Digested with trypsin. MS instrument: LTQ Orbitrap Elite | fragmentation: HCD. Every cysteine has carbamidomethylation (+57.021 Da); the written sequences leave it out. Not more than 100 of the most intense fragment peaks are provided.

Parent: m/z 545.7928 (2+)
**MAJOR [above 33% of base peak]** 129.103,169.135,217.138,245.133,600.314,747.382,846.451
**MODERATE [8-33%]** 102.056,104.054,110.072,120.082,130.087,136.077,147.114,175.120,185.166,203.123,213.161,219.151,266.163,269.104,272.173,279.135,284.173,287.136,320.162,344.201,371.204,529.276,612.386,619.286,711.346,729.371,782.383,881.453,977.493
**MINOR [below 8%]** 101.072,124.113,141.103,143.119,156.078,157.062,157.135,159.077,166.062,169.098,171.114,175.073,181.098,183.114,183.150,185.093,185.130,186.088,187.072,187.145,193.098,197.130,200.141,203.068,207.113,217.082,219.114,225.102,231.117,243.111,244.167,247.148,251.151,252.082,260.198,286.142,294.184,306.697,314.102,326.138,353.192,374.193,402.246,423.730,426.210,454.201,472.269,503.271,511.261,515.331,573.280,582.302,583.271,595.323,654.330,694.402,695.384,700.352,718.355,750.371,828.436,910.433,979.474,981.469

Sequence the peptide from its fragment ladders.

Precursor neutral mass is 1089.571 Da (m/z 545.7928, charge state 2+).

Series: y; read from: C-terminus; start: water plus a proton (19.018):
y1 147.114: +128.096 = K
y2 284.173: +137.059 = H
y3 371.204: +87.031 = S
y5 529.276: +158.072 = a gap consistent with A + S, or G + T
y6 600.314: +71.038 = A
y7 747.382: +147.068 = F
y8 846.451: +99.069 = V
y9 977.493: +131.042 = M
Mass difference, last y ion to MH+: 113.09 = L/I

From the N-terminus, the b series, with one proton (1.007) as its origin:
b2 245.133: +244.126 = a gap consistent with F + P, or L/I + M
b3 344.201: +99.068 = V

Putting the steps together: LMVFA(158.072 Da)SHK. This is not a full sequence. L is written for L/I.

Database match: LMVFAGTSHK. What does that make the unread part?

- GT: calculated 158.069, observed 158.072
Its calculated mass is 1089.564 Da, and the precursor gives 1089.571.

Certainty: secure
Explained peaks:
immonium M 104.05
immonium H 110.07
immonium F 120.08
y1-H2O 129.10
y1-NH3 130.09
y1 147.11
internal GT 159.08
internal MV-CO 203.12
a2 217.14
internal FA 219.11
internal MV 231.12
b2 245.13
y2-H2O 266.16
y2 284.17
b3 344.20
y3-H2O 353.19
y3 371.20
y7 2+ 374.19
y8 2+ 423.73
y5-H2O 511.26
y5 529.28
y6-H2O 582.30
y6 600.31
y7-H2O 729.37
y7 747.38
y8-H2O 828.44
y8 846.45
y9 977.49